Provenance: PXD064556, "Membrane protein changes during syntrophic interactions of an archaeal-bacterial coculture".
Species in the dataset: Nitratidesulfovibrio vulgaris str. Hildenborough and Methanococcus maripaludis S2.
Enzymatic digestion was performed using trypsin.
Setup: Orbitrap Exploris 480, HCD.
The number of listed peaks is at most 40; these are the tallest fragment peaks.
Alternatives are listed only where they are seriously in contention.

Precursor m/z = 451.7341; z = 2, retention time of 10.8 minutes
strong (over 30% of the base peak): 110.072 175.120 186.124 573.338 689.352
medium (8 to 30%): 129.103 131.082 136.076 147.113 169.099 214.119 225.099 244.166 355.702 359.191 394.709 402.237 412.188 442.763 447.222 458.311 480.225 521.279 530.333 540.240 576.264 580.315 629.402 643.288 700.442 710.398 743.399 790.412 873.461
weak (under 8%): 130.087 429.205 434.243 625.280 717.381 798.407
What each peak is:
mz,ion
147.113,y1 +K
447.222,y4 +AND
576.264,y5 +E
689.352,y6 +L
394.709,y7^2 +V
214.119,b2 +NV
129.103,y1-H2O
130.087,y1-NH3
429.205,y4-H2O
186.124,a2
Suggested sequence: NVLEANDK
P(correct): 99%
Calculated mass: 901.4505 Da
Error: +3.5 ppm
Share of listed intensity explained: 26%
Backbone bonds with an ion: 5 of 7
Order not fixed by the main ion series: A5-D7
Looks chimeric with: HSSPAYHDALVR [z=3] - y1 175.120, b2 225.099, y4 458.311, b5 480.225, y5 573.338, b6 643.288, y6 710.398, y7 873.461